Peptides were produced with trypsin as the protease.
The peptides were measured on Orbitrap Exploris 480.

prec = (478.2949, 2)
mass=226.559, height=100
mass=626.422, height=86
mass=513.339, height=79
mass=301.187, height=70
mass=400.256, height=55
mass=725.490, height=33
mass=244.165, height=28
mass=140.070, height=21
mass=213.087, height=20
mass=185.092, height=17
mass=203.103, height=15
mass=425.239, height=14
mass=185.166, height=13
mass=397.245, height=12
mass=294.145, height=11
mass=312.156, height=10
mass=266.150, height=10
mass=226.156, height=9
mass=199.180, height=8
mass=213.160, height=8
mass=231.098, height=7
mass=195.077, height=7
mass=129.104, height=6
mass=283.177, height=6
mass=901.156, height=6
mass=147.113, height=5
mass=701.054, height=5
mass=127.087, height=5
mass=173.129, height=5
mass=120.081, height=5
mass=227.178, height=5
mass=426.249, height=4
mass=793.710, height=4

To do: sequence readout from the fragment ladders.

The neutral mass calculated from the precursor m/z 478.2949 and charge 2+ is 954.575 Da.

y fragments, read from the C-terminus, starting with one water and one proton (19.018):
y1 147.113: +128.095 = K
y2 244.165: +97.052 = P
y3 301.187: +57.022 = G
y4 400.256: +99.069 = V
y5 513.339: +113.083 = L/I
y6 626.422: +113.083 = L/I
y7 725.490: +99.068 = V
What remains between the final y ion and the whole peptide (MH+)? 230.09 = possibly E + T, or M + V

Sequence with mass gaps: [230.09]VLLVGPK. Any L could be I.

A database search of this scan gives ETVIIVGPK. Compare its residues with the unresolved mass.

ET accounts for the 230.09 gap (calc. 230.090).
The whole peptide comes to 954.575 Da, against 954.575 measured.

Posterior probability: 99%
Interpreted peaks: 147.113 [y1], 244.165 [y2], 301.187 [y3], 400.256 [y4], 513.339 [y5], 626.422 [y6], 725.490 [y7], 231.098 [b2], 129.104 [y1-H2O], 226.156 [y2-H2O], 283.177 [y3-H2O], 213.087 [b2-H2O], 312.156 [b3-H2O], 425.239 [b4-H2O], 203.103 [a2], 185.166 [int. VI-CO], 213.160 [int. VI]